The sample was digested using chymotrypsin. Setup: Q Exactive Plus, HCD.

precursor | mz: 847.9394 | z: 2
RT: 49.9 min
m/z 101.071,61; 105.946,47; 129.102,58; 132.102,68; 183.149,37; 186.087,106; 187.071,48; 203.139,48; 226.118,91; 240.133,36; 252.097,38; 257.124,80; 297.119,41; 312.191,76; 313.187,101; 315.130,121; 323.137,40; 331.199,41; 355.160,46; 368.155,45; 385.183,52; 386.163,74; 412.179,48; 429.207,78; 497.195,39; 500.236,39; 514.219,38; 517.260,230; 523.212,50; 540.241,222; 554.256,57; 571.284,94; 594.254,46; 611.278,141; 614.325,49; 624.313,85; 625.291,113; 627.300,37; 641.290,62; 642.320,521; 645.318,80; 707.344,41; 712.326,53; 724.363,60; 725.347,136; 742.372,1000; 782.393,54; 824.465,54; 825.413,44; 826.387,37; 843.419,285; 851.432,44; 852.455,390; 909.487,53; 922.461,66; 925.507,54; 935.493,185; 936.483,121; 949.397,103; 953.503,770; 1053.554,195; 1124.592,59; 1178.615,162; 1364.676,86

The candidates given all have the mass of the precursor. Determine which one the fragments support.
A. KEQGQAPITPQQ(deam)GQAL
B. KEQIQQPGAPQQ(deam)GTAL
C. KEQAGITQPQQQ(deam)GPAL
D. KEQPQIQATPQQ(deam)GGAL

Option: A; peptide: KEQGQAPITPQQ(deam)GQAL. Totals of matched b and y ions: 16 for A, 6 for B, 6 for C and 5 for D.

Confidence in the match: probable
Ion assignments: Q immonium = 101.071; y1 = 132.102; internal QG = 186.087; internal Q(deam)G = 187.071; y2 = 203.139; internal PQ = 226.118; b2-H2O = 240.133; internal GQA = 257.124; internal EQG-H2O = 297.119; internal PIT = 312.191; y3-H2O = 313.187; internal EQG = 315.130; y3 = 331.199; internal PQQ(deam) = 355.160; internal QGQA = 385.183; internal PQQ(deam)G = 412.179; y5-NH3 = 500.236; y5 = 517.260; internal PQQ(deam)GQ = 540.241; b5-NH3 = 554.256; b5 = 571.284; internal PQQ(deam)GQA = 611.278; a6 = 614.325; b6-H2O = 624.313; b6-NH3 = 625.291; b6 = 642.320; y6 = 645.318; y7-NH3 = 725.347; y7 = 742.372; b15 2+ = 782.393; a8 = 824.465; y8-H2O = 825.413; y8-NH3 = 826.387; y8 = 843.419; b8 = 852.455; a9 = 925.507; b9-H2O = 935.493; b9-NH3 = 936.483; b9 = 953.503; y10 = 1053.554; y11 = 1124.592; b11 = 1178.615; b13 = 1364.676